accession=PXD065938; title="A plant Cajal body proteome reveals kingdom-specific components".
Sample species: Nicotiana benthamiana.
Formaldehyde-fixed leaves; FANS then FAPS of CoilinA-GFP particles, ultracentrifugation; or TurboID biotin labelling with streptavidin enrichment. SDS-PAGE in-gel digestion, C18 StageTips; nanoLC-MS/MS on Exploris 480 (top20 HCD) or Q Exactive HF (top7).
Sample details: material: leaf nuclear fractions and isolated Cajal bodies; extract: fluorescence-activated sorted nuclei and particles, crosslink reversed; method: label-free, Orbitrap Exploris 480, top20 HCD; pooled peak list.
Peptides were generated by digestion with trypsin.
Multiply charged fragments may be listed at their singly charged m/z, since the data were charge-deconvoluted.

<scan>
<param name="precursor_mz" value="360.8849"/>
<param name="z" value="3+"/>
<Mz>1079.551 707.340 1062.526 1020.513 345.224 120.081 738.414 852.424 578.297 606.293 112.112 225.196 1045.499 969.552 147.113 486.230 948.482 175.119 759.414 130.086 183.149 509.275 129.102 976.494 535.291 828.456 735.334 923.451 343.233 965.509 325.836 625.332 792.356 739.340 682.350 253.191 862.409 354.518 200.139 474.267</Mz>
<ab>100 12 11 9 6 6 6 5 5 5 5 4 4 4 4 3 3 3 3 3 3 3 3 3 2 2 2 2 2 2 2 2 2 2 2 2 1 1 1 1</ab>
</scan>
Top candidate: [Delta:H(2)C(2)]-ILVDRDPVK
Conf.: 0.35
Other possibilities: none found
Interpreted peaks: 738.414 is b6, 112.112 is a1, 225.196 is a2, 147.113 is y1, 130.086 is y1-NH3, 129.102 is y1-H2O, 828.456 is y7, 343.233 is y3, 253.191 is b2